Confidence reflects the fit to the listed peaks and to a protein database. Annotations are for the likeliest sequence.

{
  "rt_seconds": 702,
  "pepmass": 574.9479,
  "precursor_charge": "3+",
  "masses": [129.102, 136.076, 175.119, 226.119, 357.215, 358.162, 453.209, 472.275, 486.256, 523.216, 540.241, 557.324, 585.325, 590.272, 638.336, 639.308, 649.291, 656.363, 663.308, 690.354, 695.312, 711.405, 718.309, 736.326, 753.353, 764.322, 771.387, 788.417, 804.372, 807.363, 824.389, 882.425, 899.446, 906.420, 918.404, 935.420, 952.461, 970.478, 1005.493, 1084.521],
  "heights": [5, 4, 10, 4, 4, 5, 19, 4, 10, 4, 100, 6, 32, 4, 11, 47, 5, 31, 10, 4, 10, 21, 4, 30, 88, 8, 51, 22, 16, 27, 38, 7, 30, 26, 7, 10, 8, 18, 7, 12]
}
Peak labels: 540.241: y4; 753.353: y6; 771.387: b7; 639.308: y5; 824.389: y7; 585.325: b5; 656.363: b6; 736.326: y6-NH3; 899.446: b8; 807.363: y7-NH3; 453.209: y3; 970.478: b9; 1084.521: b10; 935.420: y8-NH3; 486.256: b4; 175.119: y1; 882.425: b8-NH3; 358.162: VEE internal; 523.216: y4-NH3; 136.076: Imm-Y; 357.215: b3
Peptide call: KVEEVADQANVSYDR
Confidence in the match: 0.99
Monoisotopic mass: 1721.8220 Da
Error: -0.1 ppm
Share of listed intensity explained: 76%
Backbone bonds with an ion: 11 of 14
Observed mass: 1721.822 Da

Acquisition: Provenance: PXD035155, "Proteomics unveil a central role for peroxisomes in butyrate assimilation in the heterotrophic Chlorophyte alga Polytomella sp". The sample derives from Polytomella sp. SAG 198.80. Conditions of this sample: strain: SAG 198.80; material: cells; medium: HAP medium with acetate (1 gC/L); time: exponential growth phase. For digestion, trypsin was used. MS used: Q Exactive HF.